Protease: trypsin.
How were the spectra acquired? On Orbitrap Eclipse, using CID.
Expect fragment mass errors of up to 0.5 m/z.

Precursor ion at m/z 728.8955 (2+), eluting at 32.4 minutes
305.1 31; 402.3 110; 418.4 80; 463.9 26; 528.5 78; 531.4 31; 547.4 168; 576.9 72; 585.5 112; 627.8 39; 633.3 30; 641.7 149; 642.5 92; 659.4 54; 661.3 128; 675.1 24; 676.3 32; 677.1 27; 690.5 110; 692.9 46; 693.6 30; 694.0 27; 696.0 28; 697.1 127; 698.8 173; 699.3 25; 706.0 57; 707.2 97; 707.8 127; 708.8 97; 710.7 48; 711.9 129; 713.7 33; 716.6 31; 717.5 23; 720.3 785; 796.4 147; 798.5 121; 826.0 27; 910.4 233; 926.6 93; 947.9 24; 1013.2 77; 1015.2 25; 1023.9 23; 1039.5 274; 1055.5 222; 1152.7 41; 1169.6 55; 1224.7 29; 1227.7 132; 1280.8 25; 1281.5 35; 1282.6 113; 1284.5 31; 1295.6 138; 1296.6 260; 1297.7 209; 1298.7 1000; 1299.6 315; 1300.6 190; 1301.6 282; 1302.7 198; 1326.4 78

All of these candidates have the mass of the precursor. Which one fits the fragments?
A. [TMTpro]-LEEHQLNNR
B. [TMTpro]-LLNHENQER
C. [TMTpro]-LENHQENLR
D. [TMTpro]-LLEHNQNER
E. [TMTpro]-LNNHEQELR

C fits best. Matched b and y ions per candidate: 7 for A, 9 for B, 18 for C, 8 for D and 6 for E.

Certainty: high
What each peak is:
y3 +NLR: 402.3
y4 +E: 531.4
y5 +Q: 659.4
y6 +H: 796.4
y7 +N: 910.4
y8 +E: 1039.5
b1 +[TMTpro]-L: 418.4
b2 +E: 547.4
b3 +N: 661.3
b4 +H: 798.5
b5 +Q: 926.6
b6 +E: 1055.5
b7 +N: 1169.6
b7²⁺: 585.5
b8 +L: 1282.6
b7-NH3: 1152.7
a3: 633.3
prec-H2O²⁺: 720.3